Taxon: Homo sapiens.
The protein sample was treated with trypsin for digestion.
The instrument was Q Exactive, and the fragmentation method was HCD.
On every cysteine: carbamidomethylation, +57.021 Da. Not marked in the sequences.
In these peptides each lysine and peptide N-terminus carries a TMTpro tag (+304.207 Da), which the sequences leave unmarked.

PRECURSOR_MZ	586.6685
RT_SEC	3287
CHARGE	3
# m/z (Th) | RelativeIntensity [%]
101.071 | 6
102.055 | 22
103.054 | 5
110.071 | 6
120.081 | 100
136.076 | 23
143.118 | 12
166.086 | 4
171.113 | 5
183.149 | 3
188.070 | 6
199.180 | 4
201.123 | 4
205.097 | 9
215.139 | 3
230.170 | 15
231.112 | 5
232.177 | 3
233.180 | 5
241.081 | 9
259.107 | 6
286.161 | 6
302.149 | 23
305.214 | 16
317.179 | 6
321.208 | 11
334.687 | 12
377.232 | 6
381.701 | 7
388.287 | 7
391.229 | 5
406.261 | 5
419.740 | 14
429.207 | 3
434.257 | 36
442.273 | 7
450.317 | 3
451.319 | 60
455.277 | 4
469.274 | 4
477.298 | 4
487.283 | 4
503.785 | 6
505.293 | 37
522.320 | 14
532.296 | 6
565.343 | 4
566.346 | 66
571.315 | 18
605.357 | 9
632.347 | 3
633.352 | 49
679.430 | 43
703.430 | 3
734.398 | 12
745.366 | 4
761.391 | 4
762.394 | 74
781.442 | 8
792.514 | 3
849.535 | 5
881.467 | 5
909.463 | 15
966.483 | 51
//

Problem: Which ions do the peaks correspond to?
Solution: y1 +K 451.319, y2 +D 566.346, y3 +L 679.430, y4 +I 792.514, y5 +G 849.535, b1 +E 434.257, b2 +A 505.293, b3 +Q 633.352, b4 +E 762.394, b5 +F 909.463, b6 +G 966.483, b2-18 487.283, b4-17 745.366, a1 406.261, a2 477.298, a3 605.357, a4 734.398, a5 881.467, internal-GI-28 143.118, internal-GI 171.113, internal-FG 205.097, imm(Q) 101.071, imm(E) 102.055, imm(F) 120.081, cleaved tag 305.214

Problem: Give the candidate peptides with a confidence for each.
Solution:
#1 EAQEFGILDK, 99%